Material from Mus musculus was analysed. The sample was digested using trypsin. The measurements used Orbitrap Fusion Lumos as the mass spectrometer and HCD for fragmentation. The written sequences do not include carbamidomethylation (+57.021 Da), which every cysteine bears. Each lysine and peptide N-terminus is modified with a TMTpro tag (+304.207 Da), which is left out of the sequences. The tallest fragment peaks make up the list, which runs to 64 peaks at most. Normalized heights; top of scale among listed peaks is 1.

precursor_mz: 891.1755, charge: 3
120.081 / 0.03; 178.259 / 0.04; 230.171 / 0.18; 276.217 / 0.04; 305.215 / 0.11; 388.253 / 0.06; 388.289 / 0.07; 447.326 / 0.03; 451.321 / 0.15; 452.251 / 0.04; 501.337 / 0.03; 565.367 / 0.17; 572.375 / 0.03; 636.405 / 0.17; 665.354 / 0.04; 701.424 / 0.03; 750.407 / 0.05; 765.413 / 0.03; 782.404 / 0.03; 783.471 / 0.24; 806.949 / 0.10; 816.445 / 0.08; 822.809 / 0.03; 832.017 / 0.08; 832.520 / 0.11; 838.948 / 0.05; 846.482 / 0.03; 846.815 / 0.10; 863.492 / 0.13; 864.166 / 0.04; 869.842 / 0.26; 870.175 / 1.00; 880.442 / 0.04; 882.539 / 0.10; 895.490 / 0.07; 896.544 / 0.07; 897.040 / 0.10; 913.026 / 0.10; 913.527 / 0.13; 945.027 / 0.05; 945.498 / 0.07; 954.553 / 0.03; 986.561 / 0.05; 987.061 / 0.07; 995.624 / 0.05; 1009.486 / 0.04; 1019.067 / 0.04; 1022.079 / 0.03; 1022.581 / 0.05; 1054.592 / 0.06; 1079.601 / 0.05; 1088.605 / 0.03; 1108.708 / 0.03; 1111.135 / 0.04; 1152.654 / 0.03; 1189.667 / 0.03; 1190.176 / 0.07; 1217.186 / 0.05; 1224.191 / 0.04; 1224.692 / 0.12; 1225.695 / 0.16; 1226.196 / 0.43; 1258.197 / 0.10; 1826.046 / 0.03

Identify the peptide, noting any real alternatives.
M(ox)LAEDELRDAVLLVFANK, probability 0.99

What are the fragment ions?
451.321,y1
565.367,y2
636.405,y3
783.471,y4
882.539,y5
995.624,y6
1108.708,y7
832.017,y12++
896.544,y13++
452.251,b1
765.413,b4
880.442,b5
1009.486,b6
782.404,b11++
838.948,b12++
895.490,b13++
945.027,b14++
501.337,b2-CH4SO
572.375,b3-CH4SO
816.445,b5-CH4SO
869.842,precursor-CH4SO+++
120.081,Imm-F
305.215,whole tag
832.520,y12++ M+1
897.040,y13++ M+1

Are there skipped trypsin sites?
The peptide has 1, after R8.

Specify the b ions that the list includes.
b1, b4, b5, b6, b11, b12, b13 and b14.